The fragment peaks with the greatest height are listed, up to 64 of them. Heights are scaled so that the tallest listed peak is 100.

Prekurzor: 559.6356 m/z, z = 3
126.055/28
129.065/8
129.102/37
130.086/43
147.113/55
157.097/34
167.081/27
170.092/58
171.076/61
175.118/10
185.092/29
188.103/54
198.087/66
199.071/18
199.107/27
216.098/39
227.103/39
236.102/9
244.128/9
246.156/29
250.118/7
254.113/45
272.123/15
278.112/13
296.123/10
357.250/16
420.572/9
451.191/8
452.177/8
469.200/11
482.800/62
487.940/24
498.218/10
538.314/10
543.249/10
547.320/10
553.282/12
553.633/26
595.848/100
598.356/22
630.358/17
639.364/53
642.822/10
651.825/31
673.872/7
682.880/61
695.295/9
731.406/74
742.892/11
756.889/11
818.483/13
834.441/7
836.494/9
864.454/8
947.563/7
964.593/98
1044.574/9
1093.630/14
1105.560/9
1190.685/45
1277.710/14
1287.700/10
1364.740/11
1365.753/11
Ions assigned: 147.113 (y1) | 357.250 (y3) | 598.356 (y6) | 964.593 (y9) | 482.800 (y9^2+) | 1093.630 (y10) | 547.320 (y10^2+) | 1190.685 (y11) | 595.848 (y11^2+) | 1277.710 (y12) | 639.364 (y12^2+) | 1364.740 (y13) | 682.880 (y13^2+) | 731.406 (y14^2+) | 487.940 (y14^3+) | 216.098 (b2) | 129.102 (y1-H2O) | 130.086 (y1-NH3) | 947.563 (y9-NH3) | 538.314 (y10-H2O^2+) | 630.358 (y12-H2O^2+) | 673.872 (y13-H2O^2+) | 198.087 (b2-H2O) | 199.071 (b2-NH3) | 296.123 (b3-NH3) | 469.200 (b5-H2O) | 695.295 (b7-H2O) | 651.825 (b13-H2O^2+) | 756.889 (b15-H2O^2+) | 188.103 (a2) | 553.633 (parent-H2O^3+) | 157.097 (internal SP-CO) | 167.081 (internal SP-H2O) | 185.092 (internal SP) | 199.107 (internal PE-CO) | 227.103 (internal PE) | 254.113 (internal SPS-H2O) | 272.123 (internal SPS) | 498.218 (internal PSSPE) | 1365.753 (y13 isotope)
Putative peptide: QSPSSPEPLRPGSPLK
Reliability: 0.99
Theoretical neutral mass: 1675.8893 Da; Error: -2.6 ppm; Backbone bonds with an ion: 9 of 15; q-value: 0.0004; Protein match: Uncharacterized protein (AXG93_3384s1030, A0A176WEW8); Position in protein: 255-270; Species: Marchantia polymorpha; Observed mass: 1675.885 Da; Peptide ends: one end was not made by the enzyme

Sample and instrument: The sample originates from Marchantia polymorpha. Digest: trypsin. MS/MS on Orbitrap Exploris 480, fragmentation by HCD.